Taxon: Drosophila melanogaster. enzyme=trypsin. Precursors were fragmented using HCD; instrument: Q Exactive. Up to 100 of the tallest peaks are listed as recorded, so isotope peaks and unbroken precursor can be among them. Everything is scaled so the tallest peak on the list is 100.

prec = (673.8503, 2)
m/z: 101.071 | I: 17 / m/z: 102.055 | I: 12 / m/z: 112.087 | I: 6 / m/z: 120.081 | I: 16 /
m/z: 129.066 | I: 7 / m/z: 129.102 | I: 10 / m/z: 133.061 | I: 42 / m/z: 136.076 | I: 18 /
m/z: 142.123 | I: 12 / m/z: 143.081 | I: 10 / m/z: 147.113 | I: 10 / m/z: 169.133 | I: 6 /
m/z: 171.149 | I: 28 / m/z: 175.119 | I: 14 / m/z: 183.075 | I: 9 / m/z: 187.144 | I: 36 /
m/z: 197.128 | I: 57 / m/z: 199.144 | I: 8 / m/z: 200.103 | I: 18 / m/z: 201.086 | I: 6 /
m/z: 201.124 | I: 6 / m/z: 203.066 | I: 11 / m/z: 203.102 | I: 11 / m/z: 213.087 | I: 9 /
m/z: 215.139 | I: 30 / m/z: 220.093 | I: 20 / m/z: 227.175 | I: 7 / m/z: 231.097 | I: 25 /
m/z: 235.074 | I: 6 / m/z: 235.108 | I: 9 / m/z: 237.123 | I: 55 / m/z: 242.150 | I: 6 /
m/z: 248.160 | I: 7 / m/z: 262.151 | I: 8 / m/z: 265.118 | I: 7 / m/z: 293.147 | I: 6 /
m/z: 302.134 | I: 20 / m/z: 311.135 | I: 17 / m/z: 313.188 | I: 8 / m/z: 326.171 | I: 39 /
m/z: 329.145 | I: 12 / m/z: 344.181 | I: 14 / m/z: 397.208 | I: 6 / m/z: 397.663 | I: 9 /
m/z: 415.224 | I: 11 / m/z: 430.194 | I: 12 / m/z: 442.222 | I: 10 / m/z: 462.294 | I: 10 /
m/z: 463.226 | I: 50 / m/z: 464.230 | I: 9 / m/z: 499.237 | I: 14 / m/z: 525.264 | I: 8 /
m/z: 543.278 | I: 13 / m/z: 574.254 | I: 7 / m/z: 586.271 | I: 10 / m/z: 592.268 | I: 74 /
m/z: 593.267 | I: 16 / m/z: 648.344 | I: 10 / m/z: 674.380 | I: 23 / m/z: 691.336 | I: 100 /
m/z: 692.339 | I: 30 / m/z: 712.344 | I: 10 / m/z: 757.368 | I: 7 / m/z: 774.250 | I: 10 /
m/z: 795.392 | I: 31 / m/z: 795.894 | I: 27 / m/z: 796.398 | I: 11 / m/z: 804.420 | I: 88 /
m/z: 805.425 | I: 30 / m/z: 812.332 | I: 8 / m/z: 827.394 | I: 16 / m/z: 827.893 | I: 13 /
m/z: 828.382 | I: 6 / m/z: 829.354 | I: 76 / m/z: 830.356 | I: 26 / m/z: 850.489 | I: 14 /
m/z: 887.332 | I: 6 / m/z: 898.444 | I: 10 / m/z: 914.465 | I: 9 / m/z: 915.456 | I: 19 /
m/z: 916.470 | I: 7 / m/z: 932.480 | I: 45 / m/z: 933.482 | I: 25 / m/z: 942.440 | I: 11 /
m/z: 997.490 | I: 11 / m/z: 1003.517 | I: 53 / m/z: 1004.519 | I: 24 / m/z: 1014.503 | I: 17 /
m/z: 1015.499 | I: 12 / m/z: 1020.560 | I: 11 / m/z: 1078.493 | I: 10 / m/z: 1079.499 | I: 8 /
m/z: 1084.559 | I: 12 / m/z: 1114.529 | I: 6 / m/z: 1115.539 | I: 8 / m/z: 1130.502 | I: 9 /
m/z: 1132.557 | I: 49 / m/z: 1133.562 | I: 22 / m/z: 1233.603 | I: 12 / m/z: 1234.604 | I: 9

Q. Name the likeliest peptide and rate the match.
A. ITEAQLVESNSR - 99%

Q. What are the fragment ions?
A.
m/z 691.336: y6+
m/z 804.420: y7+
m/z 592.268: y5+
m/z 197.128: b2-H2O+
m/z 1003.517: y9+
m/z 463.226: y4+
m/z 1132.557: y10+
m/z 932.480: y8+
m/z 326.171: b3-H2O+
m/z 187.144: a2+
m/z 215.139: b2+
m/z 692.339: y6+ M+1
m/z 805.425: y7+ M+1
m/z 231.097: int(TE)
m/z 933.482: y8+ M+1
m/z 1004.519: y9+ M+1
m/z 1133.562: y10+ M+1
m/z 302.134: int(TEA)
m/z 915.456: y8-NH3+
m/z 200.103: int(AQ)
m/z 101.071: imm. Q
m/z 311.135: int(EAQ-H2O)
m/z 593.267: y5+ M+1
m/z 175.119: y1+
m/z 344.181: b3+
m/z 543.278: b5+
m/z 1233.603: y11+
m/z 430.194: int(TEAQ)
m/z 102.055: imm. E
m/z 329.145: int(EAQ)
m/z 203.102: int(TE-CO)
m/z 914.465: y8-H2O+
m/z 1234.604: y11+ M+1
m/z 464.230: y4+ M+1
m/z 213.087: int(TE-H2O)
m/z 183.075: int(EA-H2O)
m/z 1115.539: y10-NH3+
m/z 313.188: int(AQL)
m/z 262.151: y2+
m/z 525.264: b5-H2O+
m/z 574.254: y5-H2O+
m/z 397.208: b4-H2O+
m/z 242.150: int(QL)
m/z 201.086: int(EA)
m/z 112.087: imm. R-NH3

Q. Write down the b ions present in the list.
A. b2, b3 and b5.

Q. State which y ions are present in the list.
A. y1, y2, y4, y5, y6, y7, y8, y9, y10 and y11.

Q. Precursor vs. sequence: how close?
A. Theory gives m/z 673.8492; the error is then +1.7 ppm.